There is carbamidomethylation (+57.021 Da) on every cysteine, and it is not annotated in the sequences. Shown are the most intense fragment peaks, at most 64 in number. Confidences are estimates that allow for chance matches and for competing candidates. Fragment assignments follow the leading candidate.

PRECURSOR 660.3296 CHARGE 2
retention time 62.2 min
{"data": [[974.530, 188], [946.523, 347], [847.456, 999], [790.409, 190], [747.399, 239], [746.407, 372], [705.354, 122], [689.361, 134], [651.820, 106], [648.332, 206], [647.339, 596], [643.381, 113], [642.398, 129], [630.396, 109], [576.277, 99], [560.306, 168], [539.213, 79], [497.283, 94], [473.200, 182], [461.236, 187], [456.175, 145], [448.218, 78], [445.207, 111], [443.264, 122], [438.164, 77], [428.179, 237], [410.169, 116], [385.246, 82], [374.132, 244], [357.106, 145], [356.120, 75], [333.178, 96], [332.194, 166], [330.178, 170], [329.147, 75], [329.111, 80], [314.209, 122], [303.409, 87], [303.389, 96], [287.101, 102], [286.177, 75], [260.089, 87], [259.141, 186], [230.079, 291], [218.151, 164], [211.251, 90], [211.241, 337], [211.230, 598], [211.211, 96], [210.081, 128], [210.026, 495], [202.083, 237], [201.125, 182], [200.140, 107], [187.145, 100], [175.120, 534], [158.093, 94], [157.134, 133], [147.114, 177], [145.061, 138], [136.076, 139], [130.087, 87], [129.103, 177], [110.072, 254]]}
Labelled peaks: y8 at 847.456, y6 at 647.339, y7 at 746.407, y9 at 946.523, b4 at 374.132, y4 at 461.236, y2-NH3 at 201.125, b5 at 473.200, y1 at 147.114, y1-H2O at 129.103, y5 at 560.306, y3 at 332.194, y2 at 218.151, b5-NH3 at 456.175, b4-NH3 at 357.106, b2 at 145.061, a5 at 445.207, y2-H2O at 200.140, precursor-NH3++ at 651.820, internal GDN at 287.101, y1-NH3 at 130.087, b3 at 260.089, b4-H2O at 356.120, internal DNV at 329.147, internal VSV at 286.177
Plausible peptides:
* SGDNVTVSVENAK 0.99
Mods: none; Chemical formula: C53H90N16O23; Monoisotopic mass: 1318.6365 Da; Precursor mass error: +6.2 ppm; Bonds covered: 11 of 12; Source protein: Dihydrolipoyl dehydrogenase (Dld, Q9VVL7); Neutral mass: 1318.645 Da; Stretches of unproven order: S1-G2

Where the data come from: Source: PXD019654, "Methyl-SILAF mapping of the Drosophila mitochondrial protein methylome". Source species: Drosophila melanogaster. The proteins had been digested by trypsin. Fragmentation by HCD.